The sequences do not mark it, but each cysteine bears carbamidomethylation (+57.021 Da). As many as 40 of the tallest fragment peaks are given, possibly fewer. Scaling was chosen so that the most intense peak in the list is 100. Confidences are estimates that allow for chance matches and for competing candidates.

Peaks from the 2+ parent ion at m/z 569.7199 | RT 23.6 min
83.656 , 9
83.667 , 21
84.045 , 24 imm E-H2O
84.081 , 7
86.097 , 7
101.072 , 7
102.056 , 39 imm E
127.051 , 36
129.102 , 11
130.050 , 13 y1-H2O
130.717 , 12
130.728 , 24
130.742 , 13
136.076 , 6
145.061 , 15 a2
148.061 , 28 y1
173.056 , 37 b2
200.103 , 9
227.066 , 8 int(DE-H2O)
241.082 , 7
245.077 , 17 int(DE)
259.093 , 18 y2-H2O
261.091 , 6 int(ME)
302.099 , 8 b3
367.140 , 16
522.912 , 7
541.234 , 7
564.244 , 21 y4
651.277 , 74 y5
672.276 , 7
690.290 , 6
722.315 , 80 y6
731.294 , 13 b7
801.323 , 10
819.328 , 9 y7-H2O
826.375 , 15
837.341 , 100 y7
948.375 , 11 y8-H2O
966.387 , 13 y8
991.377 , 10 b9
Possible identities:
1. GDEDASRMEE | 0.99
Modified residues: none
Formula: C42H67N13O22S
Theoretical neutral mass: 1137.4244 Da
Precursor mass error: +0.7 ppm
Bonds covered: 7 of 9
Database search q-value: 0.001
Order taken from the database: G1-D2, M8-E9

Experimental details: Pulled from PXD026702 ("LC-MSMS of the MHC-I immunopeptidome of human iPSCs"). The sample comes from Homo sapiens. Protease: none. Mass spectrometer: Q Exactive HF.